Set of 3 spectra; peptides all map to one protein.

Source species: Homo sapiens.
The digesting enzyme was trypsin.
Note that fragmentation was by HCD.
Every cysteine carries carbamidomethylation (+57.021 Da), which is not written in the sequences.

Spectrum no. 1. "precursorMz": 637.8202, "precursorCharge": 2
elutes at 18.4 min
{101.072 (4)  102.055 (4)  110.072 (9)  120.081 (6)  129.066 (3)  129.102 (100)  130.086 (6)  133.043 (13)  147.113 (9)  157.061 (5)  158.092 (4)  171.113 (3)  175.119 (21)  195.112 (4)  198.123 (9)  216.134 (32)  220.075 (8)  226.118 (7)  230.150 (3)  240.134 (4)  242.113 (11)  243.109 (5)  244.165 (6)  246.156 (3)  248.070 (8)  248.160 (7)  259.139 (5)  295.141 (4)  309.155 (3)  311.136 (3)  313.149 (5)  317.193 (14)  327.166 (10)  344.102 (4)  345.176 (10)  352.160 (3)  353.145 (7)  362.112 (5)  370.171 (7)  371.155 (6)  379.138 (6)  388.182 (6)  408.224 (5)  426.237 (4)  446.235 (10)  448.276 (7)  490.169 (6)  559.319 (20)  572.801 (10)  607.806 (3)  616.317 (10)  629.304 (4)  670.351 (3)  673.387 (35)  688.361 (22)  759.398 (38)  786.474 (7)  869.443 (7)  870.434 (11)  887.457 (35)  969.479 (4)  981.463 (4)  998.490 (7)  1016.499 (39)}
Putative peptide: (+43.01)-SKEQAELEAAR (confidence 99%)
Ion assignments: 1016.499 (y9); 759.398 (y7); 887.457 (y8); 688.361 (y6); 175.119 (y1); 559.319 (y5); 317.193 (y3); 870.434 (y8-NH3); 242.113 (b2-NH3); 572.801 (y10 2+); 446.235 (y4); 370.171 (b3-H2O); 998.490 (y9-H2O); 869.443 (y8-H2O); 388.182 (b3); 371.155 (b3-NH3); 259.139 (b2); 102.055 (imm. E); 101.072 (imm. Q); 158.092 (y1-NH3); 629.304 (prec-NH3 2+); 246.156 (y2); 670.351 (y6-H2O)

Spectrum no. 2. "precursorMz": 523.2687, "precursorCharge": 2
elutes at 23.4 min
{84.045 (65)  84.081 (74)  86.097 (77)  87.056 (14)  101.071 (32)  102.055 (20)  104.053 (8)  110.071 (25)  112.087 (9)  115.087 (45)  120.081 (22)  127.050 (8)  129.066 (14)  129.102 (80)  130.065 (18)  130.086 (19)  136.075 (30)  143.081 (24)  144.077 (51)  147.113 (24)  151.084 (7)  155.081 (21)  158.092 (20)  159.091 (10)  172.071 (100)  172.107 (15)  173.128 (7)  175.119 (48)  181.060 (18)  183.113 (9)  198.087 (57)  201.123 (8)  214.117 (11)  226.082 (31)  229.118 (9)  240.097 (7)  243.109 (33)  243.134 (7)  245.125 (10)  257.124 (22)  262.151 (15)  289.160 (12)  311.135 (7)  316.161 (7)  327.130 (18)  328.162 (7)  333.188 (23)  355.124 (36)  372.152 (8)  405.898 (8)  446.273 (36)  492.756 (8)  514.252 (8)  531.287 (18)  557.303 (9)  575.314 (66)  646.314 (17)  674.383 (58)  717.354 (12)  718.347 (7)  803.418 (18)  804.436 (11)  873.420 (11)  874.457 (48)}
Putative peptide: (+43.01)-QAEVELASR (confidence 99%)
Ion assignments: 172.071 (b1); 86.097 (imm. L/I); 575.314 (y5); 84.045 (imm. E-H2O); 674.383 (y6); 144.077 (a1); 874.457 (y8); 175.119 (y1); 446.273 (y4); 355.124 (b3-NH3); 243.109 (b2); 101.071 (imm. Q); 226.082 (b2-NH3); 333.188 (y3); 158.092 (y1-NH3); 102.055 (imm. E); 803.418 (y7); 262.151 (y2); 245.125 (y2-NH3); 112.087 (imm. R-NH3); 229.118 (EV internal); 557.303 (y5-H2O); 201.123 (EV-CO internal); 372.152 (b3); 316.161 (y3-NH3); 243.134 (EL internal)

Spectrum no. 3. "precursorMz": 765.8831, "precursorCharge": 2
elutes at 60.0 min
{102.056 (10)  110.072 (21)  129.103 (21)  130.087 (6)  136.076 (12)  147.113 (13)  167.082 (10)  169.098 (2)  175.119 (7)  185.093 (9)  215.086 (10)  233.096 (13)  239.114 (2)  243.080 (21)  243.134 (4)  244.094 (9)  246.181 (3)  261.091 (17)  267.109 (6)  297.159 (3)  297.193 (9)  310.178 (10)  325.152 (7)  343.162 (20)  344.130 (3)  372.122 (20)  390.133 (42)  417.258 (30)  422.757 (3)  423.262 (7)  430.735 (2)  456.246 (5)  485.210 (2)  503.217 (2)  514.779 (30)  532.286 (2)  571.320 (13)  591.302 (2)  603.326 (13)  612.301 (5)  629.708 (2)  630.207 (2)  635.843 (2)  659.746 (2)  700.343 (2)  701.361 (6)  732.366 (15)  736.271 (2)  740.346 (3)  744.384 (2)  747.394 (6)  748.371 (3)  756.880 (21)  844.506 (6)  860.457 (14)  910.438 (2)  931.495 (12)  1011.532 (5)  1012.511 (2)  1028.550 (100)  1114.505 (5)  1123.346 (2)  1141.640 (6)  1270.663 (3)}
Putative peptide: EMELPAKEADKNR (confidence 99%)
Ion assignments: 1028.550 (y9); 390.133 (b3); 514.779 (y9 2+); 417.258 (y3); 756.880 (prec-H2O 2+); 243.080 (b2-H2O); 372.122 (b3-H2O); 261.091 (b2); 732.366 (y6); 860.457 (y7); 571.320 (y10 2+); 233.096 (a2); 603.326 (y5); 931.495 (y8); 102.056 (a1); 297.193 (PAK internal); 175.119 (y1); 701.361 (y12 2+); 1141.640 (y10); 612.301 (PAKEAD internal); 1114.505 (b10); 1011.532 (y9-NH3); 243.134 (EL internal); 635.843 (y11 2+); 169.098 (PA internal); 485.210 (b4-H2O); 503.217 (b4); 430.735 (y7 2+); 532.286 (y4); 910.438 (b8-H2O)

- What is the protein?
  Plectin (PLEC, Q15149).